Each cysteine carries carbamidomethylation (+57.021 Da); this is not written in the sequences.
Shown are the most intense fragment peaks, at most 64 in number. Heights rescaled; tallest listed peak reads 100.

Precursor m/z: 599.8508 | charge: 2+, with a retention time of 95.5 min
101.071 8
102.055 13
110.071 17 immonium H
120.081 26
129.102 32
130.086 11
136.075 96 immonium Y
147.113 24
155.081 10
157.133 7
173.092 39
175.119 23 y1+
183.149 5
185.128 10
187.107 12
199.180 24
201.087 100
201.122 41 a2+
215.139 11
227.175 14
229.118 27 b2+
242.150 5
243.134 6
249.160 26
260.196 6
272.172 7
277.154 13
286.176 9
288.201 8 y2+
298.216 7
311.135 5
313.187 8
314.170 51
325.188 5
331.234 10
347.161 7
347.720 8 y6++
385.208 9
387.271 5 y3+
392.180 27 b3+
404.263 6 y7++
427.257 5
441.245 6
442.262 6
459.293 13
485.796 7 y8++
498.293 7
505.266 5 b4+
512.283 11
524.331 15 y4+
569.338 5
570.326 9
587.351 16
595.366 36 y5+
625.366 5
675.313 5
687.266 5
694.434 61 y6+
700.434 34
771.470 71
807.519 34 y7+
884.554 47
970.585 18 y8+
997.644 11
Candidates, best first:
- DLYIVAHVIR, probability 99%
Theoretical neutral mass: 1197.6870 Da; Intensity explained: 36%; Cleavages seen: 8 of 9; Stretches of unproven order: D1-L2
Likely interfering peptide: AEILALQQALK/2 at m/z 599.36, with y1+ (147.113) | b2+ (201.087) | y2+ (260.196) | b3+ (314.170) | y3+ (331.234) | b4+ (427.257) | y4+ (459.293) | b5+ (498.293) | y5+ (587.351) | y6+ (700.434) | y7+ (771.470) | y8+ (884.554) | y9+ (997.644)

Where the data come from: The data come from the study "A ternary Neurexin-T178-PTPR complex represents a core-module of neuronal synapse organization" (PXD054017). The study covers Mus musculus and Rattus norvegicus. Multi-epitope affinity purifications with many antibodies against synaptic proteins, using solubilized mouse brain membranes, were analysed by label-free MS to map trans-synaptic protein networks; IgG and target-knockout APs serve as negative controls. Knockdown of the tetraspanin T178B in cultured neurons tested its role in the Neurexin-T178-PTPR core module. Sample conditions: material: brain membrane fraction; treatment: none (input membranes); method: Q Exactive HF-X, HCD top25. The sample was digested using trypsin. Method used for fragmentation: HCD.